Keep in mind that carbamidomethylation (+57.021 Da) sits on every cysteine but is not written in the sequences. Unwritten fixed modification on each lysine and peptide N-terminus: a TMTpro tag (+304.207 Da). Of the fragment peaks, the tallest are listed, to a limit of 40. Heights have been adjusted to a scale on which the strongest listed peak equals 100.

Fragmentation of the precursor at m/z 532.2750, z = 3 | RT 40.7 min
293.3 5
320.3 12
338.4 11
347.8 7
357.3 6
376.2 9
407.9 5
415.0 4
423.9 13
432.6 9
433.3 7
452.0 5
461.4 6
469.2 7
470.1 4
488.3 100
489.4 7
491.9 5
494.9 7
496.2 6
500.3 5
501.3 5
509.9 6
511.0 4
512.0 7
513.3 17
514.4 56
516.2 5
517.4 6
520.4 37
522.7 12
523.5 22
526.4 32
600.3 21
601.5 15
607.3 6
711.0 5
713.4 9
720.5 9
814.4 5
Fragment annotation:
- 357.3: y(6)^2+
- 376.2: y(3)
- 407.9: y(7)^2+
- 461.4: b(2)-18
- 494.9: y(9)^2+
- 513.3: y(4)
- 526.4: precursor-18^3+
- 600.3: y(5)
- 607.3: b(3)
- 711.0: b(11)^2+
- 713.4: y(6)
- 814.4: y(7)
Best candidate: SSQSSTLSHSNR - 0.99
Mods: only the fixed ones | Theoretical neutral mass: 1593.8032 Da | Explained intensity: 25% | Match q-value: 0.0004 | Protein match: Plakophilin-1 (PKP1, Q13835) | Location: 56-67 | Protein's organism: Homo sapiens | Measured neutral mass: 1593.803 Da

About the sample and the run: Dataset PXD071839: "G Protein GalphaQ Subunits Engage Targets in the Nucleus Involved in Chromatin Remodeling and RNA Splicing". The material is from Homo sapiens. Recorded for this sample: strain: HEK293A; material: cells; extract: streptavidin pulldown of biotinylated proteins; multiplexed conditions: Galphaq(Q209L)-TurboID, Galphaq(wild type)-TurboID, TurboID-CaaX control. Digest: trypsin. Fragmentation: CID; instrument: Orbitrap Fusion. Low-resolution MS/MS; allow 0.5 m/z on fragment masses.